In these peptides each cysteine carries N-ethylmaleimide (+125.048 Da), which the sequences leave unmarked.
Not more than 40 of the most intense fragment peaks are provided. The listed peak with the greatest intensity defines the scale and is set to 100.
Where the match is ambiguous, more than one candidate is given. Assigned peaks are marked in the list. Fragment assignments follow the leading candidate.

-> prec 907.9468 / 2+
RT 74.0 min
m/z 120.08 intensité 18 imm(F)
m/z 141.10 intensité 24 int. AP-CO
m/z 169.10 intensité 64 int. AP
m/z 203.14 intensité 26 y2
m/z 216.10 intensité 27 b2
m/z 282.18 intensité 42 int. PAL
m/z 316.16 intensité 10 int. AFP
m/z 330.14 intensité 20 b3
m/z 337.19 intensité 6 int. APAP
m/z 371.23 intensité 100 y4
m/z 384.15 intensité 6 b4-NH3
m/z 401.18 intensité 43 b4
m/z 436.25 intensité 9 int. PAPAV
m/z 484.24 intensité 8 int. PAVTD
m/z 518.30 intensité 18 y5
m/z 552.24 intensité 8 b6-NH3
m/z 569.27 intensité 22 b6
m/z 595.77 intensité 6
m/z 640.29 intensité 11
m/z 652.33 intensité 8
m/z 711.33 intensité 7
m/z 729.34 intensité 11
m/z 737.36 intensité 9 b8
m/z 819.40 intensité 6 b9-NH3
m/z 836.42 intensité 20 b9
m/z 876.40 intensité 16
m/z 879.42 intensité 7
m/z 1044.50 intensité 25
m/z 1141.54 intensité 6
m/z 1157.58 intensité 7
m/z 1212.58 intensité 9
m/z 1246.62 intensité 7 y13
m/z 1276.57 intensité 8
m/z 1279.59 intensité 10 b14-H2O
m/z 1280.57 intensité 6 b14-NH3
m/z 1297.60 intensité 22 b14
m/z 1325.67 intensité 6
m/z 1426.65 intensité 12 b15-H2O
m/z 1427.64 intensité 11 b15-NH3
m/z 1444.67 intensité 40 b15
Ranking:
1. SQNAPAPAVTDSSAFPALA | near certain
Bond coverage: 9 of 18 | Stretches of unproven order: S1-Q2, P5-A6, P7-A8, T10-A14, P16-A17, L18-A19

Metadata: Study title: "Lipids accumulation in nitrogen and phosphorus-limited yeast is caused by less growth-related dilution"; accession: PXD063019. Organisms in this study: Yarrowia lipolytica and Rhodotorula toruloides. Recorded for this sample: strain: IFO0880; material: cells; method: label-free data-dependent acquisition, Orbitrap Fusion Lumos. Cleaved with trypsin. Precursor fragmentation: HCD.